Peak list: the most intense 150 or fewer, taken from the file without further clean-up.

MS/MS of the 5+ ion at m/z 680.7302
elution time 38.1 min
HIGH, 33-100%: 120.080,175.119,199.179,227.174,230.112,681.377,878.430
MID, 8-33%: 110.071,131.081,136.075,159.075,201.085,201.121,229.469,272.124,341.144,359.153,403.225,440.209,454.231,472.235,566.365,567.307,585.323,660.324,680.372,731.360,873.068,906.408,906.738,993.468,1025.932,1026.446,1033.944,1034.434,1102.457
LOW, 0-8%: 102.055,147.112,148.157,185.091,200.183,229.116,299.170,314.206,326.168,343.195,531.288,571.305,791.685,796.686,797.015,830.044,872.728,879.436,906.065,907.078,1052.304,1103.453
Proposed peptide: IISAAEVTGAVAIHPGYGFLSENADFAEQVER and a potassium ion in place of a proton (+37.956 Da), position not fixed by the fragments
Assignment confidence: weak, 40%
Could also be: none of these [weak, 60%]
Marked peaks: a2 199.18; imm(F) 120.08; y1 175.12; y7 878.43; b2 227.17; internal-SAA 230.11; internal-SA 159.08; y5 660.32; internal-SAAE 359.15; internal-SA-CO 131.08; internal-AE 201.09; y6 731.36; b6 585.32; y9 1102.46; y18++ 1033.94; imm(Y) 136.08; internal-IS 201.12; imm(H) 110.07; y3 403.23; b6-H2O 567.31; internal-AAE 272.12; internal-GAVA 299.17; y7 isotope 879.44; y9 isotope 1103.45; a2 isotope 200.18; y21+++ 796.69; y25+++ 906.07; y4 531.29; y21+++ isotope 797.02; internal-ISAA 343.20; b3 314.21; imm(E) 102.06; internal-EV 229.12

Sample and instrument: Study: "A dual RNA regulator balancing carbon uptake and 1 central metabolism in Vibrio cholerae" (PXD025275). Sample: Vibrio cholerae O1 biovar El Tor str. N16961. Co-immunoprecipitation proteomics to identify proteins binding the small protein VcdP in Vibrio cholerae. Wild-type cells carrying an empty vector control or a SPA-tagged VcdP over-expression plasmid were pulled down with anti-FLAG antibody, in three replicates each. Recorded for this sample: material: cell lysate immunoprecipitate; genotype: wild type with SPA-tagged vcdP over-expression plasmid; treatment: anti-FLAG pull-down; medium: LB; time: mid-log phase. For digestion, trypsin was used. Spectra were acquired by HCD fragmentation; the instrument was Q Exactive Plus.